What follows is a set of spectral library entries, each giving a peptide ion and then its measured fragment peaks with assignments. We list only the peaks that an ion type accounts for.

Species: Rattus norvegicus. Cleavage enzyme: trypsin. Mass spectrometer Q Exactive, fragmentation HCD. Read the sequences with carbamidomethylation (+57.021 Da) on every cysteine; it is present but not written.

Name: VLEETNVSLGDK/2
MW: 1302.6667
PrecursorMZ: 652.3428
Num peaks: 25
147.11 11 y1
173.13 6 internal SL-CO
183.11 7 internal SL-H2O
185.17 100 a2
187.11 6 internal VS
201.12 7 internal SL
213.16 44 b2
215.14 10 internal LE-CO
216.10 5 internal TN
241.08 5 internal EE-H2O
243.13 15 internal LE
259.09 9 internal EE
319.16 19 y3
342.20 6 b3
373.17 5 internal SLGD
432.25 13 y4
519.28 34 y5
618.34 11 y6
732.39 13 y7
833.43 26 y8
944.47 6 y9-H2O
962.48 34 y9
1074.50 5 y10-NH3
1091.52 72 y10
1204.61 10 y11
Probability correct: 0.99